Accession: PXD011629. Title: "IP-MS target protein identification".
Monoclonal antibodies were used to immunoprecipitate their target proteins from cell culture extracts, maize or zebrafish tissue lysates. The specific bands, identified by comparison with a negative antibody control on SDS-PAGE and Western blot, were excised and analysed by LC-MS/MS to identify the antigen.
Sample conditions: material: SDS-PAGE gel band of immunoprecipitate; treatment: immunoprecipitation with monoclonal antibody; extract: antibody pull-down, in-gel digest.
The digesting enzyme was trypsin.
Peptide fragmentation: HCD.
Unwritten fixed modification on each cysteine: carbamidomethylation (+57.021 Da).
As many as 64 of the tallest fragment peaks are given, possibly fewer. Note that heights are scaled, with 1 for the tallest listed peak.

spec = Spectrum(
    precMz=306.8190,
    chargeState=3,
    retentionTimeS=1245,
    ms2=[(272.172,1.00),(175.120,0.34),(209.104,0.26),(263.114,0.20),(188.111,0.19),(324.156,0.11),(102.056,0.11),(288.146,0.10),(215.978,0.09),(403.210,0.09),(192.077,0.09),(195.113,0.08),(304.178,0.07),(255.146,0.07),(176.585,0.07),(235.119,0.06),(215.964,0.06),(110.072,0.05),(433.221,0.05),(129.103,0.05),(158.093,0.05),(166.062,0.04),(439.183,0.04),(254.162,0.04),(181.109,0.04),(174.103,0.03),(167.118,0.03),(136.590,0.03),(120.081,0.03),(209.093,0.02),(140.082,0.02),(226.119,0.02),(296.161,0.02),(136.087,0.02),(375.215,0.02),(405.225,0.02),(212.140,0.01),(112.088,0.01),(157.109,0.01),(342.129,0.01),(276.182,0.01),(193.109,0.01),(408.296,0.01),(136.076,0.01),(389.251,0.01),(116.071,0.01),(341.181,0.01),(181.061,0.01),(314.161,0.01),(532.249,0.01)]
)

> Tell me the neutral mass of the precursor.
That works out to 917.435 Da: (m/z − 1.00728) × 3.

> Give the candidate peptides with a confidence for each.
AHPPEDPR 98%

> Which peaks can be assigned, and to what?
272.172 is y2, 175.120 is y1, 209.104 is b2, 324.156 is int(PPE), 102.056 is immonium E, 288.146 is b3-H2O, 403.210 is b4, 195.113 is int(PP), 255.146 is y2-NH3, 235.119 is int(HP), 110.072 is immonium H, 158.093 is y1-NH3, 439.183 is int(PPED), 254.162 is y2-H2O, 181.109 is a2, 167.118 is int(PP-CO), 136.590 is y2++, 375.215 is a4, 112.088 is immonium R-NH3, 157.109 is y1-H2O, 342.129 is int(PED), 532.249 is b5

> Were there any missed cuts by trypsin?
Zero missed sites.

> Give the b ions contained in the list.
b2, b4 and b5.